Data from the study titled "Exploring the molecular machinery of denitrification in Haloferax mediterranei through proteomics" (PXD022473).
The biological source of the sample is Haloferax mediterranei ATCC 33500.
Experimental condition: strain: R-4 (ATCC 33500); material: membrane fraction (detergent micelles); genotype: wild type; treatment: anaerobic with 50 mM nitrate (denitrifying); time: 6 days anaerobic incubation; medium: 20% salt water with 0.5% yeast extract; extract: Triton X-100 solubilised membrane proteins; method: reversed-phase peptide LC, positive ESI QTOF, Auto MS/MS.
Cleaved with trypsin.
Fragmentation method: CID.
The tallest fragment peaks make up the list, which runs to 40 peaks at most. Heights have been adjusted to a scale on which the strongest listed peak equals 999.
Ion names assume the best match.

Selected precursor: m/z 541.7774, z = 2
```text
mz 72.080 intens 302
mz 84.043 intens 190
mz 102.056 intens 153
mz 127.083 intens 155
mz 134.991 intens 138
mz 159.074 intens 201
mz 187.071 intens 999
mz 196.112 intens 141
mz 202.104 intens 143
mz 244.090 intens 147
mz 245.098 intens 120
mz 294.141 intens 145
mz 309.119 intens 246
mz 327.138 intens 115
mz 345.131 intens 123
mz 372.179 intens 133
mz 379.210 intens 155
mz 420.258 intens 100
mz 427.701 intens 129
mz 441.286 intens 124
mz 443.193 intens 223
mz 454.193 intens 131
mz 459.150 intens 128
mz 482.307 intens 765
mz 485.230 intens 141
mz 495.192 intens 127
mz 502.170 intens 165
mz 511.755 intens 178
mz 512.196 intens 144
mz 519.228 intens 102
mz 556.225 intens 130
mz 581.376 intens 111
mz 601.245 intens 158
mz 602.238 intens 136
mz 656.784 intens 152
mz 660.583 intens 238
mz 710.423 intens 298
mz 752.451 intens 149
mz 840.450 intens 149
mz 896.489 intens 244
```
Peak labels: imm V = 72.080, imm E-H2O = 84.043, imm E = 102.056, a2 = 159.074, b2 = 187.071, b3 = 244.090, b8 2+ = 427.701, y4 = 482.307, b5 = 502.170, y5 = 581.376, b6 = 601.245, y6 = 710.423, y8 = 896.489
Peptide matches:
1. ADGEEVPRPL (prob. 99%)
Modified residues: none; Theoretical neutral mass: 1081.5404 Da; Precursor error: -0.1 ppm; Matched intensity: 49%; Bonds covered: 6 of 9; Taxon: Haloferax mediterranei